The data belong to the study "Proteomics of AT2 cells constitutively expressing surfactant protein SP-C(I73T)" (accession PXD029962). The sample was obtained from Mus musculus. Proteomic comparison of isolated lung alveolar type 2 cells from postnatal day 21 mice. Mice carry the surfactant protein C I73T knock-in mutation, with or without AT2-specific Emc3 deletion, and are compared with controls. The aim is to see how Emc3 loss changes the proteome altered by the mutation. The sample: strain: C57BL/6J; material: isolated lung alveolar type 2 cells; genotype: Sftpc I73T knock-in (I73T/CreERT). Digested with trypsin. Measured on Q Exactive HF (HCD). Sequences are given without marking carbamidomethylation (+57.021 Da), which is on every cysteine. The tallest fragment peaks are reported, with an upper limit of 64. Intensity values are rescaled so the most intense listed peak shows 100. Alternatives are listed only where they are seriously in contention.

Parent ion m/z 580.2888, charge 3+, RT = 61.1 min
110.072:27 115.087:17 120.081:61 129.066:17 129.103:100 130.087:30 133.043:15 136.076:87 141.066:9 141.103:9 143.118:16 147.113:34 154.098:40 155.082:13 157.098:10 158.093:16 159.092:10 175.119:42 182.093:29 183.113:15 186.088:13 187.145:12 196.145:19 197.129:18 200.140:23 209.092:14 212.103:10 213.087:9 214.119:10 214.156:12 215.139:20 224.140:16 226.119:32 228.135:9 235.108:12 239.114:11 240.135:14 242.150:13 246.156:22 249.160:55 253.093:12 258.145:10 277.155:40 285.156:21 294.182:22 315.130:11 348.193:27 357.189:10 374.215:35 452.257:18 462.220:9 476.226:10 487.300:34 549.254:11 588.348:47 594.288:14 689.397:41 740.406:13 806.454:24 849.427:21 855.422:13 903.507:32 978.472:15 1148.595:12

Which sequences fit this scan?
LYAVNAEECTTLQAR
Confidence in the match: high

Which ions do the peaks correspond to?
133.04,imm(C(cam))
136.08,imm(Y)
158.09,y1-NH3
175.12,y1
246.16,y2
249.16,a2
277.16,b2
285.16,internal-AVN
315.13,internal-NAE
348.19,b3
357.19,y3-NH3
374.22,y3
487.30,y4
588.35,y5
689.40,y6
849.43,y7
978.47,y8

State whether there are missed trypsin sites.
None.

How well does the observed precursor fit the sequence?
m/z calculated: 580.2858. Resulting error: +5.2 ppm.

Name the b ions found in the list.
b2 and b3.